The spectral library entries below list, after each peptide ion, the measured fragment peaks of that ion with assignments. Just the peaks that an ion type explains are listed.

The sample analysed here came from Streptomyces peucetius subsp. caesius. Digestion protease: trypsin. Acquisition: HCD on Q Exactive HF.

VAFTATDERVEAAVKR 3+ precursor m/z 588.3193
143.118 = 0.44 <a2+>
171.113 = 0.43 <b2+>
175.119 = 0.92 <y1+>
464.787 = 0.12 <y8++>
520.802 = 0.09 <y9-NH3++>
529.310 = 0.75 <y9++>
544.360 = 0.12 <y5+>
637.345 = 0.35 <y11++>
672.865 = 0.52 <y12++>
723.389 = 0.76 <y13++>
787.920 = 0.10 <y14-H2O++>
788.418 = 0.31 <y14-NH3++>
796.922 = 1.00 <y14++>
832.446 = 0.58 <y15++>
Confidence: 0.99

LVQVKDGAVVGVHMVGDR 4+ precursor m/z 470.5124
173.055 = 0.08 <internal DG>
175.119 = 0.70 <y1+>
185.165 = 1.00 <a2+>
200.140 = 0.20 <internal VQ-CO>
213.159 = 0.16 <b2+>
228.134 = 0.34 <internal VQ>
244.092 = 0.21 <internal DGA>
269.108 = 0.18 <internal HM>
341.218 = 0.12 <b3+>
343.158 = 0.15 <internal DGAV>
343.200 = 0.08 <internal VKD>
347.167 = 0.26 <y3+>
357.671 = 0.72 <y6++>
435.718 = 0.14 <y8++>
446.237 = 0.55 <y4+>
485.250 = 0.22 <y9++>
577.275 = 0.86 <y5+>
656.323 = 0.10 <y13++>
714.337 = 0.59 <y6+>
720.373 = 0.12 <y14++>
813.402 = 0.09 <y7+>
870.432 = 0.41 <y8+>
969.488 = 0.32 <y9+>
Confidence: 0.99

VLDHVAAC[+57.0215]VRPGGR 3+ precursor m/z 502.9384
110.072 = 0.46 <imm. H>
112.087 = 0.05 <imm. R-NH3>
143.118 = 0.15 <internal VA-CO>
155.082 = 0.08 <internal PG>
158.092 = 0.07 <y1-NH3+>
171.114 = 0.11 <internal VA>
175.119 = 0.47 <y1+>
185.165 = 0.42 <a2+>
201.124 = 0.05 <internal LD-CO>
209.140 = 0.14 <internal HV-CO>
213.159 = 0.14 <b2+>
225.098 = 0.14 <internal DH-CO>
229.118 = 0.05 <internal LD>
232.139 = 0.04 <y2+>
237.135 = 0.10 <internal HV>
253.093 = 0.39 <internal DH>
321.200 = 0.03 <y6++>
352.163 = 0.11 <internal DHV>
366.179 = 0.09 <internal LDH>
386.216 = 0.24 <y4+>
393.878 = 0.35 <y11+++>
432.217 = 0.14 <y12+++>
436.729 = 0.14 <y8++>
437.249 = 0.13 <a4+>
465.246 = 0.15 <b4+>
469.914 = 0.19 <y13+++>
472.249 = 1.00 <y9++>
474.244 = 0.04 <b9-H2O++>
521.782 = 0.70 <y10++>
525.292 = 0.07 <y5-NH3+>
536.318 = 0.04 <a5+>
561.308 = 0.04 <b10++>
564.319 = 0.04 <b5+>
581.801 = 0.03 <y11-NH3++>
590.310 = 0.49 <y11++>
635.353 = 0.08 <b6+>
639.316 = 0.04 <y12-NH3++>
647.826 = 0.59 <y12++>
704.373 = 0.10 <y13++>
784.390 = 0.06 <y7-NH3+>
926.470 = 0.10 <y9-NH3+>
Confidence: 0.99

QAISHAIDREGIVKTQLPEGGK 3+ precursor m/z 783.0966
172.108 = 0.18 <a2+>
182.092 = 0.18 <b2-H2O+>
185.166 = 0.05 <internal IV-CO>
186.125 = 0.08 <y2-H2O+>
200.103 = 0.24 <b2+>
204.135 = 0.07 <y2+>
213.160 = 0.04 <internal IV>
225.097 = 0.05 <internal SH>
227.102 = 0.05 <internal PE>
261.156 = 0.35 <y3+>
270.182 = 0.07 <internal GIV>
284.126 = 0.05 <internal PEG>
295.177 = 0.09 <b3-H2O+>
313.187 = 0.17 <b3+>
341.145 = 0.04 <internal PEGG>
372.189 = 0.04 <y4-H2O+>
382.212 = 0.07 <b4-H2O+>
390.201 = 0.07 <y4+>
409.221 = 0.04 <internal AISH>
469.241 = 0.09 <y5-H2O+>
479.272 = 0.05 <y9++>
487.251 = 0.83 <y5+>
520.249 = 0.08 <b5-NH3+>
552.775 = 0.04 <b10-NH3++>
581.288 = 0.07 <b11-NH3++>
581.791 = 0.07 <b11-NH3++ isotope>
591.291 = 0.08 <b6-NH3+>
600.333 = 0.17 <y6+>
637.330 = 0.06 <b12-H2O++>
637.831 = 0.11 <b12-NH3++>
679.037 = 0.05 <y19+++>
679.366 = 0.09 <y19+++ isotope>
687.366 = 0.09 <b13-NH3++>
711.368 = 0.08 <y7-NH3+>
751.410 = 0.09 <b14-NH3++>
756.437 = 0.14 <y14++>
777.093 = 0.40 <parent-H2O+++>
777.424 = 1.00 <parent-NH3+++>
818.421 = 0.06 <b8-H2O+>
829.449 = 0.17 <y8+>
865.968 = 0.06 <b16-NH3++>
906.010 = 0.21 <y17++>
922.506 = 0.07 <b17-NH3++>
957.531 = 0.17 <y9+>
974.531 = 0.13 <y18++>
1018.052 = 0.19 <y19++>
1018.551 = 0.29 <y19++ isotope>
1056.604 = 0.07 <y10+>
1074.592 = 0.08 <y20++>
1373.710 = 0.06 <b13-NH3+>
Confidence: 0.99

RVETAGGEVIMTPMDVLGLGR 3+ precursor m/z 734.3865
158.092 = 0.03 <y1-NH3+>
159.077 = 0.03 <internal GE-CO>
171.113 = 0.06 <internal LG>
175.119 = 0.21 <y1+>
181.097 = 0.04 <internal TP-H2O>
185.165 = 0.09 <internal VI-CO>
187.073 = 0.05 <internal GE>
199.108 = 0.03 <internal TP>
201.106 = 0.07 <internal PM-CO>
205.101 = 0.04 <internal MT-CO>
213.160 = 0.05 <internal VI>
215.115 = 0.03 <y2-NH3+>
217.137 = 0.04 <internal IM-CO>
229.100 = 0.03 <internal PM>
232.141 = 0.07 <y2+>
233.097 = 0.09 <internal MT>
244.094 = 0.04 <internal GGE>
245.132 = 0.05 <internal IM>
284.196 = 0.09 <internal LGL>
344.128 = 0.16 <internal PMD>
345.225 = 0.03 <y3+>
346.183 = 0.03 <internal IMT>
385.217 = 0.06 <b3+>
400.700 = 0.05 <b8++>
402.246 = 0.18 <y4+>
443.195 = 0.07 <internal PMDV>
450.234 = 0.09 <b9++>
479.262 = 0.16 <y9++>
515.330 = 0.17 <y5+>
529.789 = 0.05 <y10++>
557.302 = 0.08 <b5+>
586.295 = 0.03 <y11-H2O++>
614.404 = 0.31 <y6+>
671.348 = 0.10 <b7+>
729.427 = 0.21 <y7+>
772.392 = 0.09 <a8+>
800.391 = 0.93 <b8+>
860.466 = 0.17 <y8+>
871.461 = 0.18 <a9+>
899.459 = 0.87 <b9+>
940.499 = 0.04 <y9-NH3+>
957.519 = 1.00 <y9+>
984.546 = 0.20 <a10+>
1012.544 = 0.41 <b10+>
1058.564 = 0.29 <y10+>
1115.583 = 0.06 <a11+>
1143.585 = 0.10 <b11+>
1171.594 = 0.07 <y11-H2O+>
1189.610 = 0.28 <y11+>
1216.634 = 0.07 <a12+>
1226.634 = 0.04 <b12-H2O+>
1244.626 = 0.07 <b12+>
1302.682 = 0.06 <y12+>
Confidence: 0.99